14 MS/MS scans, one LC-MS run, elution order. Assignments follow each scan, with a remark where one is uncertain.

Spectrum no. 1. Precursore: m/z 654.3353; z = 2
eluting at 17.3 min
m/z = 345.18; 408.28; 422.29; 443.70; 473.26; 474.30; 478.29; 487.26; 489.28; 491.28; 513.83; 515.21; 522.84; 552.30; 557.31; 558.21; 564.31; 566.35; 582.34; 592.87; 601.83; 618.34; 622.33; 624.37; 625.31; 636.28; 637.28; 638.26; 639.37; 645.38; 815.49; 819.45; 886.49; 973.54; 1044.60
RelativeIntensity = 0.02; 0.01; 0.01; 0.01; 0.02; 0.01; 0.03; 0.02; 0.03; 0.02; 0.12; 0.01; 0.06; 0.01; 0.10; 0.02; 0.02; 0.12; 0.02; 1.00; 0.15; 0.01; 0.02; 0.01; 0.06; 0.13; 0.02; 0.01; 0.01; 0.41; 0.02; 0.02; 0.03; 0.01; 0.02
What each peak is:
819.45  y10+
489.28  b3+
815.49  b7+
886.49  b8+
1044.60  b10+
645.38  prec-H2O++
Candidates: {"[TMT6plex]-STAPSAAASASAS": "strong"}
Theoretical neutral mass: 1306.6568 Da; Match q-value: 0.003; Taxon: Homo sapiens; Neutral mass: 1306.656 Da

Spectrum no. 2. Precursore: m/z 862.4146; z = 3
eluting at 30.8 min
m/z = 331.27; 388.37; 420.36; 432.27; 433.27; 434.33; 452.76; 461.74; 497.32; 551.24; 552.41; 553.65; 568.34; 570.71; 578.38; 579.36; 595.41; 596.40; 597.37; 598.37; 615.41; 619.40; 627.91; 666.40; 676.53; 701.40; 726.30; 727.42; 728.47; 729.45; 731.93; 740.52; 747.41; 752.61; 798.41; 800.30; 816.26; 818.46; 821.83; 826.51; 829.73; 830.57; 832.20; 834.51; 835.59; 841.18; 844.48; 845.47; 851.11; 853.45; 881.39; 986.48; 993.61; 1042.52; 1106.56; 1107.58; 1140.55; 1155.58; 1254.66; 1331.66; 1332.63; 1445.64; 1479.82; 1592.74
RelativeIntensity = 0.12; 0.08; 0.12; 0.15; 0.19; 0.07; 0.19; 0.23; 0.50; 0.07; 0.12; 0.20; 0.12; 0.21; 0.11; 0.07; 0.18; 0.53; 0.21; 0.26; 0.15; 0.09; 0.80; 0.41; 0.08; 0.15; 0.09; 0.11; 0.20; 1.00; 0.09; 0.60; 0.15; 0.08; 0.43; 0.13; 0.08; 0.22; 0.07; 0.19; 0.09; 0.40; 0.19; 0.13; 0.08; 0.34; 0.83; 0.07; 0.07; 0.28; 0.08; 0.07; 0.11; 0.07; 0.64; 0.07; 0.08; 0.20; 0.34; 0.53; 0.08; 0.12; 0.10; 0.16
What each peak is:
881.39  y7+
1106.56  y9+
1331.66  y11+
1445.64  y12+
1592.74  y13+
388.37  b2+
615.41  b4+
752.61  b5+
420.36  b6++
461.74  b7++
993.61  b8+
497.32  b8++
1140.55  b9+
570.71  b9++
1254.66  b10+
627.91  b10++
676.53  b11++
1479.82  b12+
740.52  b12++
1155.58  b19++
598.37  b4-NH3+
666.40  y5+ or y11++
1107.58  y9+ M+1
1332.63  y11+ M+1
Candidates: {"[TMT6plex]-ASLNHST[Dehydrated]AFNPQPQSQM[Oxidation]QDTR": "moderate", "[TMT6plex]-ASLNHS[Dehydrated]TAFNPQPQSQM[Oxidation]QDTR": "very weak"}
Too few site-determining ions to place the modification firmly.
Taxon: Homo sapiens; Neutral mass: 2584.222 Da

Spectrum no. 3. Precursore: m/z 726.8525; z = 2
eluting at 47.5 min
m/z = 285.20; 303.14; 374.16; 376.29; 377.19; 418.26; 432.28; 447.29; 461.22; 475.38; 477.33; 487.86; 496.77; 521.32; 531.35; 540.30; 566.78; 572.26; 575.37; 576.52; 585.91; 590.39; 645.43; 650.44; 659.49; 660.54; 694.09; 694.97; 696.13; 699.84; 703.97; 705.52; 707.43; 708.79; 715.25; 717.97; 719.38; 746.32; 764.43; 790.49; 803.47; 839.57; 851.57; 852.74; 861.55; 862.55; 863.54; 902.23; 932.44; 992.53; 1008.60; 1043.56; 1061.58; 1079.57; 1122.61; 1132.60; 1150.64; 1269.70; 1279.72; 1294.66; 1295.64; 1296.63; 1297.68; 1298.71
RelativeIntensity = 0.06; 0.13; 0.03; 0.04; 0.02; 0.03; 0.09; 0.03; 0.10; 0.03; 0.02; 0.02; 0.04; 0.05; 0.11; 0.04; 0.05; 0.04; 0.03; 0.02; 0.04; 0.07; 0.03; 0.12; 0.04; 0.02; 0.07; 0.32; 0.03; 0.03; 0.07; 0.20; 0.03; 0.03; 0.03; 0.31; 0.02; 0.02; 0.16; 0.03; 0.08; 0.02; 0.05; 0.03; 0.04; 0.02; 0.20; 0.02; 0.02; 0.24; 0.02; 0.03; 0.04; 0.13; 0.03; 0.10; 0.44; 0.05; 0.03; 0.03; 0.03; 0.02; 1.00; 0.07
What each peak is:
303.14  y2+
374.16  y3+
461.22  y4+
590.39  y5+
803.47  y8+
932.44  y9+
521.32  b2+
650.44  b3+
707.43  b4+
764.43  b5+
863.54  b6+
992.53  b7+
1079.57  b8+
1150.64  b9+
1297.68  b10+
285.20  y2-H2O+
572.26  y5-H2O+
1043.56  y10-NH3+
1061.58  b8-H2O+
1132.60  b9-H2O+
1279.72  b10-H2O+
1122.61  a9+
1269.70  a10+
717.97  prec-H2O++
1298.71  b10+ M+1
Candidates: {"[TMT6plex]-YQEGGVESAFH": "very strong"}
Theoretical neutral mass: 1451.6884 Da; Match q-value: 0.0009; Taxon: Homo sapiens; Neutral mass: 1451.690 Da

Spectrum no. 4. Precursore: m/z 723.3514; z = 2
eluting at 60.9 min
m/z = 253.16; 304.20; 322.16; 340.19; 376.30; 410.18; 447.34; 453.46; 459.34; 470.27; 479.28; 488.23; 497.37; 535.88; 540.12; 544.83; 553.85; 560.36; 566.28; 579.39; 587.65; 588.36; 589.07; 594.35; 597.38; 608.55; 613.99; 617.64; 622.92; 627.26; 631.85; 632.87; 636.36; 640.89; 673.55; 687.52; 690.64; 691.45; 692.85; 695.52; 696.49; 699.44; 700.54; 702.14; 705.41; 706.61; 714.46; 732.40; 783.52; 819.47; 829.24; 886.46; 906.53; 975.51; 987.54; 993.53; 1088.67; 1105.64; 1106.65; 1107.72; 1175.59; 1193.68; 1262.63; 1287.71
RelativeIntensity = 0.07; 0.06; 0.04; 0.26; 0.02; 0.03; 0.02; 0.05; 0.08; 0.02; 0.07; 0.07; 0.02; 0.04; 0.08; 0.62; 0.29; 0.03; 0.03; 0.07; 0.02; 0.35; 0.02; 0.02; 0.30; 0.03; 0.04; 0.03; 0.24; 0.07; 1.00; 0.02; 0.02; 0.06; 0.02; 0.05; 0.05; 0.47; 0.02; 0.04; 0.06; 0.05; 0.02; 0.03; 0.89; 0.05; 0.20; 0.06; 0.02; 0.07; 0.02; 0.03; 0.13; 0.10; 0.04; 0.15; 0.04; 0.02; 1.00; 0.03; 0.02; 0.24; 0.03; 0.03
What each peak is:
253.16  y2+
340.19  y3+
886.46  y9+
987.54  y10+
459.34  b2+
560.36  b3+
732.40  b5+
819.47  b6+
906.53  b7+
993.53  b8+
1106.65  b9+
1193.68  b10+
322.16  y3-H2O+
975.51  b8-H2O+
1088.67  b9-H2O+
1175.59  b10-H2O+
1262.63  b11-H2O+
1107.72  b9+ M+1
Candidates: {"[TMT6plex]-TQTGDSSSISSF": "very strong"}
Theoretical neutral mass: 1444.6885 Da; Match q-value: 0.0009; Taxon: Homo sapiens; Neutral mass: 1444.688 Da

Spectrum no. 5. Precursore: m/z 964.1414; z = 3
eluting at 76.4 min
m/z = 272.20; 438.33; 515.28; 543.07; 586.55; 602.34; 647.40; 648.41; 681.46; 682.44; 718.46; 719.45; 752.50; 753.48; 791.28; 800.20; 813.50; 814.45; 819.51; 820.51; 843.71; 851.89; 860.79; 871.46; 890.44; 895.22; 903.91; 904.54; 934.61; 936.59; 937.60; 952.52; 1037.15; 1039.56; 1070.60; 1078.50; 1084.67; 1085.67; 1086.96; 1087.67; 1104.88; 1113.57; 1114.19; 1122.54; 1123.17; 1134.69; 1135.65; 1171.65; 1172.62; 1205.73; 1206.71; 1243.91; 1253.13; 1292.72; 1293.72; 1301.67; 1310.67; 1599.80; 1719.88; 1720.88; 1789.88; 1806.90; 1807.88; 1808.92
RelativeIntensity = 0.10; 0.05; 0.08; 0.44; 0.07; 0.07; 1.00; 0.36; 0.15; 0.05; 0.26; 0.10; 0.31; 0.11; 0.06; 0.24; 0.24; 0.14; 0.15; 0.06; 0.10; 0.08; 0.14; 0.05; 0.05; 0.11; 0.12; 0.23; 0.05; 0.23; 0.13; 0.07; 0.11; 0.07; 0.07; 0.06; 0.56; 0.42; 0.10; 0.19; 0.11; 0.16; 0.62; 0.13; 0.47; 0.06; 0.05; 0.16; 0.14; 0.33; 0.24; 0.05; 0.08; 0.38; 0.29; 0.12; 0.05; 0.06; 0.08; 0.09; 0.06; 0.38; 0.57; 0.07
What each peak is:
272.20  y2+
647.40  y5+
718.46  y6+
819.51  y7+
890.44  y8+
1084.67  y10+
543.07  y10++
1171.65  y11+
586.55  y11++
800.20  y16++
843.71  y17++
681.46  b5+
752.50  b6+
936.59  b8+
1134.69  b10+
1292.72  b12+
1719.88  b17+
860.79  b17++
1806.90  b18+
903.91  b18++
952.52  b19++
1086.96  b22++
1122.54  b23++
895.22  b18-H2O++
1113.57  b23-H2O++
1243.91  b25-H2O++
1205.73  b11+ or y25++
648.41  y5+ M+1
682.44  b5+ M+1
719.45  y6+ M+1
753.48  b6+ M+1
820.51  y7+ M+1
937.60  b8+ M+1
1085.67  y10+ M+1
1135.65  b10+ M+1
1172.62  y11+ M+1
1293.72  b12+ M+1
1720.88  b17+ M+1
Candidates: {"[TMT6plex]-PGPAEAPSPTASPSGDASPPATAPYDPR": "strong"}
Theoretical neutral mass: 2889.3984 Da; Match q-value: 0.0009; Taxon: Homo sapiens; Neutral mass: 2889.402 Da

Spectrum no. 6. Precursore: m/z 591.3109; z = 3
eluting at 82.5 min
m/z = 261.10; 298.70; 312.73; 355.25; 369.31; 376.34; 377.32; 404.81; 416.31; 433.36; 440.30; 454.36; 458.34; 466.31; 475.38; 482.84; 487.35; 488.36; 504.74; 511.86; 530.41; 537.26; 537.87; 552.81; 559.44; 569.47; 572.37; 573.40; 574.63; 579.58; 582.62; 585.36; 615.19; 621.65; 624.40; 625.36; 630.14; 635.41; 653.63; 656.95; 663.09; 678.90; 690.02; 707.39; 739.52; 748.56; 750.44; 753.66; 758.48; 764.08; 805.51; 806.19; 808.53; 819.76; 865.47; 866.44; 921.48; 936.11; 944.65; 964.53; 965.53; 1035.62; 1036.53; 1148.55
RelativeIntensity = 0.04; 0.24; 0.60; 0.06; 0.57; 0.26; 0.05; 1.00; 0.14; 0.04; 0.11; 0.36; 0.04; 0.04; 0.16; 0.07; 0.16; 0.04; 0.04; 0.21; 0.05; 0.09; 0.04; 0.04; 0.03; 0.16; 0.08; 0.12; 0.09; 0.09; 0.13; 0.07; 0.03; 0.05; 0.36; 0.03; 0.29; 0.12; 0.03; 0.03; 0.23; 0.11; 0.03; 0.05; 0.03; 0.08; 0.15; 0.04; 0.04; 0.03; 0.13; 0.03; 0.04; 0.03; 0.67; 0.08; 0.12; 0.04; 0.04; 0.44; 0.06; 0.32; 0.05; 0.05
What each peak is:
635.41  y5+
750.44  y6+
865.47  y7+
433.36  y7++
964.53  y8+
482.84  y8++
1035.62  y9+
1148.55  y10+
678.90  y12++
416.31  b2+
487.35  b3+
624.40  b4+
312.73  b4++
369.31  b5++
808.53  b6+
404.81  b6++
454.36  b7++
511.86  b8++
569.47  b9++
707.39  b11++
764.08  b12++
625.36  b4+ M+1
866.44  y7+ M+1
965.53  y8+ M+1
1036.53  y9+ M+1
Candidates: {"[TMT6plex]-GEAHLAVN[Deamidated]DFELAR": "very strong"}
Theoretical neutral mass: 1770.9104 Da; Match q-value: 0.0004; Taxon: Homo sapiens; Neutral mass: 1770.911 Da

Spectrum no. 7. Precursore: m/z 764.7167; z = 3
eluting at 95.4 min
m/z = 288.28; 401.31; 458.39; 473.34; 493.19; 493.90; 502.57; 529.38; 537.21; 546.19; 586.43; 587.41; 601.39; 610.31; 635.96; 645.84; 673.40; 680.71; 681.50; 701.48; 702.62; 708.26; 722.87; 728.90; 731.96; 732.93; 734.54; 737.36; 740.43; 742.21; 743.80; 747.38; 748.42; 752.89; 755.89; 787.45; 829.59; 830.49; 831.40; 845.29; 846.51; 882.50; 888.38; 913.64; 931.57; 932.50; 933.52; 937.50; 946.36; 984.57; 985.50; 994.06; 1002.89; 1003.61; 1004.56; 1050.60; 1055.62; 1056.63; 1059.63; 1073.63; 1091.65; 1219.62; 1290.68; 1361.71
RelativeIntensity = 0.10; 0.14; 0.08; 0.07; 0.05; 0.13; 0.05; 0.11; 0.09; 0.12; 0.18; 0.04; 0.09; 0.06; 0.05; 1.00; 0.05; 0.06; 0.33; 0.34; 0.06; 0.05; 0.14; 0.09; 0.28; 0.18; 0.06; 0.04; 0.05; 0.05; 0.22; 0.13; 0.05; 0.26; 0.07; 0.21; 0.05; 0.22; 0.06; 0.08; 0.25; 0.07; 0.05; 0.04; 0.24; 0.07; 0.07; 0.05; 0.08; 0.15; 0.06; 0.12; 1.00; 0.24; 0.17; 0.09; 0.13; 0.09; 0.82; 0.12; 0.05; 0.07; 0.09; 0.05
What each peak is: no assignments
Candidates: no reliable match
Neutral mass: 2291.128 Da

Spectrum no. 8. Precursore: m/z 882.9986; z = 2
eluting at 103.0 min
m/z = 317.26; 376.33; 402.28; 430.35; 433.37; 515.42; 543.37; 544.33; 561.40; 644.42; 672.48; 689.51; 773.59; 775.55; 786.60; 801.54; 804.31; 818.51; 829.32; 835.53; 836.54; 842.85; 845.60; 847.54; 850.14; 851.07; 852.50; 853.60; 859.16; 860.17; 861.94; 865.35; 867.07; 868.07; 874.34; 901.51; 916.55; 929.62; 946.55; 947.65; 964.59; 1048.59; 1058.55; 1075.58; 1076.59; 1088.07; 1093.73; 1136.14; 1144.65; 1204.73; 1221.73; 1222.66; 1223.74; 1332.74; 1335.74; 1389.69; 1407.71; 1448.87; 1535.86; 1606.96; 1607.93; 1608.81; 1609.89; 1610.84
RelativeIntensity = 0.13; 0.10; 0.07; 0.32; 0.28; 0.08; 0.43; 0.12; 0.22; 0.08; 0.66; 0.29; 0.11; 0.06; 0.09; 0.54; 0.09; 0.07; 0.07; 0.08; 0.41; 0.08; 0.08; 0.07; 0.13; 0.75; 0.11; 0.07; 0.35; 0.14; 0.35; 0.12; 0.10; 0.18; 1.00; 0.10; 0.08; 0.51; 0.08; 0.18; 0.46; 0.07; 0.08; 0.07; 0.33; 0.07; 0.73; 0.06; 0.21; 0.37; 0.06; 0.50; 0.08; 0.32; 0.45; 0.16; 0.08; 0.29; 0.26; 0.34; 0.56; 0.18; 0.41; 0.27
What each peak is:
376.33  y1+
433.37  y2+
561.40  y3+
689.51  y4+
836.54  y5+
964.59  y6+
1093.73  y7+
1222.66  y8+
1335.74  y9+
1448.87  y10+
317.26  b1+
430.35  b2+
672.48  b4+
801.54  b5+
929.62  b6+
1076.59  b7+
1204.73  b8+
1332.74  b9+
1389.69  b10+
818.51  y5-H2O+
946.55  y6-H2O+
947.65  y6-NH3+
1075.58  y7-H2O+
1058.55  b7-H2O+
402.28  a2+
515.42  a3+
644.42  a4+
1048.59  a7+
543.37  b3+ or y3-H2O+
874.34  prec-H2O++
1223.74  y8+ M+1
Candidates: {"[TMT6plex]-SLLEEQFQQGK[TMT6plex]": "very strong"}
Theoretical neutral mass: 1763.9823 Da; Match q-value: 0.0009; Taxon: Homo sapiens; Neutral mass: 1763.983 Da

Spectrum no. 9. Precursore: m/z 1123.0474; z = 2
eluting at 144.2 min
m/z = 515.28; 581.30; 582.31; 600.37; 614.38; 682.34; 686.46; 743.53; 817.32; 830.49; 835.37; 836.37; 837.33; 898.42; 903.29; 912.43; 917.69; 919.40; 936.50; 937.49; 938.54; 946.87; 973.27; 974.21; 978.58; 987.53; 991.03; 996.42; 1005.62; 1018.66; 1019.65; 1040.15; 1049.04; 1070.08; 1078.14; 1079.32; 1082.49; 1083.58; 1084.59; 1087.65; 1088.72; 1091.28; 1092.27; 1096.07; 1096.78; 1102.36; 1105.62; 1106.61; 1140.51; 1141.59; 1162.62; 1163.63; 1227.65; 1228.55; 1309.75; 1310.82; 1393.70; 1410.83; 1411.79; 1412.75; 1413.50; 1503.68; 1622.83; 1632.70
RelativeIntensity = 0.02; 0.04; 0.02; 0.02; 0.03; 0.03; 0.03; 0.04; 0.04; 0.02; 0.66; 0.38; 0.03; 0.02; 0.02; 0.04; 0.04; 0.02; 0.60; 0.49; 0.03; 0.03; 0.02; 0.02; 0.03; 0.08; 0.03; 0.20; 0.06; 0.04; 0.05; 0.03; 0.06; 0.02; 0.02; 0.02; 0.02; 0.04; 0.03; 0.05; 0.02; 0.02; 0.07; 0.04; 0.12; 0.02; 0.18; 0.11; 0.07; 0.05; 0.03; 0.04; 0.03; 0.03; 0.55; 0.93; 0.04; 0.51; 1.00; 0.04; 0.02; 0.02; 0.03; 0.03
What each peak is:
835.37  y10+
936.50  y11+
1083.58  y12+
1140.51  y13+
1227.65  y14+
515.28  b3+
743.53  b5+
830.49  b6+
917.69  b7+
1018.66  b8+
1105.62  b9+
1162.62  b10+
1309.75  b11+
1410.83  b12+
1087.65  b9-H2O+
836.37  y10+ M+1
1084.59  y12+ M+1
1088.72  b9-H2O+ M+1
1106.61  b9+ M+1
1141.59  y13+ M+1
1228.55  y14+ M+1
Candidates: {"[TMT6plex]-ATLVESSTSGFTPGGGGSSVSM": "strong"}
Theoretical neutral mass: 2244.0783 Da; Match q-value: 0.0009; Taxon: Homo sapiens; Neutral mass: 2244.080 Da

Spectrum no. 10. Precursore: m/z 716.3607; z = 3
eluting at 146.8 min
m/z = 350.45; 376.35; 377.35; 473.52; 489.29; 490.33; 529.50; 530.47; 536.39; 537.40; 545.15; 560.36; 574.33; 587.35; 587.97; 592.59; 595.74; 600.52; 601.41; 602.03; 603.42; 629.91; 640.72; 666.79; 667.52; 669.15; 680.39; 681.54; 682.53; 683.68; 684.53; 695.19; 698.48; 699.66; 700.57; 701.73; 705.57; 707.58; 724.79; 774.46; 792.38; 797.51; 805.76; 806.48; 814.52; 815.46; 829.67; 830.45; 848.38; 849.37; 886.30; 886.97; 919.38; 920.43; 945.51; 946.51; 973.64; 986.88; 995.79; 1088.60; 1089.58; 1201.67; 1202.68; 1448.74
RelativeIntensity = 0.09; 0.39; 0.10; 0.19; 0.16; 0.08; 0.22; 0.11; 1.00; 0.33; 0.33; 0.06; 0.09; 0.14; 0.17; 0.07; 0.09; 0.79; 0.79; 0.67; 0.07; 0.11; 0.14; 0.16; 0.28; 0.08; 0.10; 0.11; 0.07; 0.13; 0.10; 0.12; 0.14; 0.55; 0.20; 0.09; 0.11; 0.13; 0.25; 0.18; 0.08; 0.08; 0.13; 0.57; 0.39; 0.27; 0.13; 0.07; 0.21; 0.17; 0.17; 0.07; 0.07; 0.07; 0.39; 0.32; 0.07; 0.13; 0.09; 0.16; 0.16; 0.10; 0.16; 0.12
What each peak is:
376.35  y1+
536.39  y2+
699.66  y3+
350.45  y3++
814.52  y4+
945.51  y5+
473.52  y5++
587.35  y7++
529.50  b3+
600.52  b4+
973.64  b7+
1088.60  b8+
545.15  b8++
1201.67  b9+
601.41  b9++
724.79  b11++
886.30  b13++
681.54  y3-H2O+
592.59  b9-H2O++
377.35  y1+ M+1
537.40  y2+ M+1
700.57  y3+ M+1
Candidates: {"[TMT6plex]-LSVAPEM[Oxidation]DIMDYC[Carbamidomethyl]K[TMT6plex] isolated at M+1": "very strong"}
Theoretical neutral mass: 2145.0562 Da; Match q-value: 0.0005; Taxon: Homo sapiens; Neutral mass: 2146.060 Da (M+1 peak)

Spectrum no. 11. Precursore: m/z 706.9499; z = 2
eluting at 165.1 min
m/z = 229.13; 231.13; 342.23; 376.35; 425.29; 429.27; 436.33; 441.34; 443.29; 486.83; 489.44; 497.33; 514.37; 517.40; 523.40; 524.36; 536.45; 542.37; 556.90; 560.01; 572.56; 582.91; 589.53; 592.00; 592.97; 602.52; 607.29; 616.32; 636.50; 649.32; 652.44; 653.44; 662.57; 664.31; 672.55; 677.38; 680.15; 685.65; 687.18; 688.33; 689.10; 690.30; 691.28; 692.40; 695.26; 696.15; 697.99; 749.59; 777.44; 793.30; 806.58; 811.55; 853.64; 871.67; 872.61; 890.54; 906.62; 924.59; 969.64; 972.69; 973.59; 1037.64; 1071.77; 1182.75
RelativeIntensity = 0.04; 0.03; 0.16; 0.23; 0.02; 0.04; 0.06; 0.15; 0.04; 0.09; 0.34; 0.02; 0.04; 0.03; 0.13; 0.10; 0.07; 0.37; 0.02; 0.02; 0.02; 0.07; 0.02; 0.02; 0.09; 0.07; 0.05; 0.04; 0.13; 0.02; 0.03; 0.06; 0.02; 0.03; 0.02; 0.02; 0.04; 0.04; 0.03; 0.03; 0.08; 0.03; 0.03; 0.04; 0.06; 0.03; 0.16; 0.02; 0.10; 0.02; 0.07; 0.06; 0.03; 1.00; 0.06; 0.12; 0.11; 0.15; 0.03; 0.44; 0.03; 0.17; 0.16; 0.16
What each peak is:
376.35  y1+
489.44  y2+
602.52  y3+
871.67  y6+
436.33  y6++
972.69  y7+
486.83  y7++
1071.77  y8+
536.45  y8++
592.97  y9++
229.13  b2+
342.23  b3+
441.34  b4+
542.37  b5+
811.55  b8+
924.59  b9+
1037.64  b10+
853.64  y6-H2O+
692.40  b7-H2O+
906.62  b9-H2O+
514.37  a5+
697.99  prec-H2O++
872.61  y6+ M+1
973.59  y7+ M+1
Candidates: {"DLIVTPATILK[TMT6plex]": "very strong"}
Theoretical neutral mass: 1411.8853 Da; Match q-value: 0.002; Taxon: Homo sapiens; Neutral mass: 1411.885 Da

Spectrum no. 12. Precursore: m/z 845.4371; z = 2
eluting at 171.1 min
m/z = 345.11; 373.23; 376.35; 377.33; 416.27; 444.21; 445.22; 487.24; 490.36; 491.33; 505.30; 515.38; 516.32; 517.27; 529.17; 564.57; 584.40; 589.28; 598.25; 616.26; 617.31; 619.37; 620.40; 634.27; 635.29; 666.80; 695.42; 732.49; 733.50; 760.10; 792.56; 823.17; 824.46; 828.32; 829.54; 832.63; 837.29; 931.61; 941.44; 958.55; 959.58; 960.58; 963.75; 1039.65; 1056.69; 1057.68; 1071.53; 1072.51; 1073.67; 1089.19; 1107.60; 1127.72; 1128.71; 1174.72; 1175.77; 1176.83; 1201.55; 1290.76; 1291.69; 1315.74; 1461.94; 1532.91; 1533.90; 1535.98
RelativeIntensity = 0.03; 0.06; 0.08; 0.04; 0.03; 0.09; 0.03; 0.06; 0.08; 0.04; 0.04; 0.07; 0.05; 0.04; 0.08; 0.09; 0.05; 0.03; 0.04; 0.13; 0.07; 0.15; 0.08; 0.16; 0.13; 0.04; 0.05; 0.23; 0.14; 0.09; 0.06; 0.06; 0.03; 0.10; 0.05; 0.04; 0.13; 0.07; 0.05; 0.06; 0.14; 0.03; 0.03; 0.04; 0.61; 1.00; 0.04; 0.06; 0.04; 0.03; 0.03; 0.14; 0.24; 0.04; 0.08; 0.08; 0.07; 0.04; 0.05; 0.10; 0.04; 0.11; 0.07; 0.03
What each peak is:
490.36  y4+
619.37  y5+
1071.53  b8+
732.49  b5+ or y6+
620.40  y5+ M+1
Candidates: {"[TMT6plex]-FNPSGEPLELDSR": "weak"}
Neutral mass: 1688.860 Da

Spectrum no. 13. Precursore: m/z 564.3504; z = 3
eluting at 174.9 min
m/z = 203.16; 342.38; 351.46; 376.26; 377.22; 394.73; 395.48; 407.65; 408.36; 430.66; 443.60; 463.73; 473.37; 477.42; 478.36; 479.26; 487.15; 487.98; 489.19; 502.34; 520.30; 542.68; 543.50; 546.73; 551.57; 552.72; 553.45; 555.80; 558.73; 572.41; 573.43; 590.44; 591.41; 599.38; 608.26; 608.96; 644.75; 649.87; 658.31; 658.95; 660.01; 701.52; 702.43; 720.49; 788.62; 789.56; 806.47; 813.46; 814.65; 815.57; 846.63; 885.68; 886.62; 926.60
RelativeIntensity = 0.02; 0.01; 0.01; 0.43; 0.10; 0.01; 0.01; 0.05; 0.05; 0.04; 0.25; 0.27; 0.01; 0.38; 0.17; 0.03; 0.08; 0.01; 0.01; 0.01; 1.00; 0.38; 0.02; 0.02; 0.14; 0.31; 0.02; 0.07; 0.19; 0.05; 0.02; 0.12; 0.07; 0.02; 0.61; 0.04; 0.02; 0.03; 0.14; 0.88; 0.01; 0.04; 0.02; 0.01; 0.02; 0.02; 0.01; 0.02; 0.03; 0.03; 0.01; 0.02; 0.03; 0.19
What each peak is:
376.26  y1+
477.42  y2+
590.44  y3+
552.72  y8++
814.65  b6+
885.68  b7+
443.60  b7++
551.57  b9++
608.26  b10++
658.31  b11++
572.41  y3-H2O+
789.56  y5-NH3+
542.68  b9-H2O++
558.73  prec-H2O+++
377.22  y1+ M+1
Candidates: {"[TMT6plex]-AVTSLLASELTK[TMT6plex]": "very strong"}
Theoretical neutral mass: 1690.0282 Da; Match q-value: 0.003; Taxon: Homo sapiens; Neutral mass: 1690.029 Da

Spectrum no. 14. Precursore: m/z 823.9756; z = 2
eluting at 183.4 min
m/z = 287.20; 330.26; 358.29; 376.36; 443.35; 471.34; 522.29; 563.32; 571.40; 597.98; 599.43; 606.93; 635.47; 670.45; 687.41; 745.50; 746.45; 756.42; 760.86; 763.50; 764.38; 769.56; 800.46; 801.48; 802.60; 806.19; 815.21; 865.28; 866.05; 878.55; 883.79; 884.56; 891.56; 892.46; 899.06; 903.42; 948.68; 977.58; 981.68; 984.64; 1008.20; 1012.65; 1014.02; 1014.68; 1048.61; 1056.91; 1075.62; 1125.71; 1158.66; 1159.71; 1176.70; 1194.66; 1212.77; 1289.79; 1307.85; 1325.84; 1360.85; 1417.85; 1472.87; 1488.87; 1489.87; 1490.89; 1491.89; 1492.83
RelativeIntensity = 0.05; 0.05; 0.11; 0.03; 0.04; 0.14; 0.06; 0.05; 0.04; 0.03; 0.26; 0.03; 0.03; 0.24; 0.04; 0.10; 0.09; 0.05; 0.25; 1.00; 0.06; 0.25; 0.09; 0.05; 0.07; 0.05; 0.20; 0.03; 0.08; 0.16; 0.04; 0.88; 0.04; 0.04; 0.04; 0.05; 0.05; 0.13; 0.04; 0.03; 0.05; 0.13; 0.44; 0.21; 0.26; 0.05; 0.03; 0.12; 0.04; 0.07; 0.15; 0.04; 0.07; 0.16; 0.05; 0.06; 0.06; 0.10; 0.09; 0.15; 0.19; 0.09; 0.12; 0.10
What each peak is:
522.29  y4+
635.47  y5+
763.50  y6+
878.55  y7+
977.58  y8+
1048.61  y9+
1176.70  y10+
1289.79  y11+
1360.85  y12+
287.20  b1+
358.29  b2+
471.34  b3+
599.43  b4+
670.45  b5+
769.56  b6+
884.56  b7+
1012.65  b8+
1125.71  b9+
1212.77  b10+
1325.84  b11+
1472.87  b12+
745.50  y6-H2O+
1158.66  y10-H2O+
1159.71  y10-NH3+
1194.66  b10-H2O+
1307.85  b11-H2O+
330.26  a2+
443.35  a3+
571.40  a4+
984.64  a8+
815.21  prec-H2O++
764.38  y6+ M+1
Candidates: {"[TMT6plex]-GALQAVDQLSLFR": "very strong"}
Theoretical neutral mass: 1645.9354 Da; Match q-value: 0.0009; Taxon: Homo sapiens; Neutral mass: 1645.937 Da

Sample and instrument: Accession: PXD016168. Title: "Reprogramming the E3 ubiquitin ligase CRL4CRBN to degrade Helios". The sample was prepared from Homo sapiens. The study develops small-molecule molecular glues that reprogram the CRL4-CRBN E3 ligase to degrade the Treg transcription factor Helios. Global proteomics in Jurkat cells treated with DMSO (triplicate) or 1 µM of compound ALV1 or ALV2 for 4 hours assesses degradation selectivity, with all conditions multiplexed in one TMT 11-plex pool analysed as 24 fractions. Experimental condition: run type: fraction series; strain: Jurkat; material: cells; health: T-cell acute lymphoblastic leukemia cell line; time: 4 hours; tmt channels: vehicle (DMSO) x3, ALV1 1 µM, ALV2 1 µM; fraction: 22. Cleaved with trypsin. The instrument was Orbitrap Fusion Lumos, and the fragmentation method was CID. Expect fragment mass errors of up to 0.5 m/z.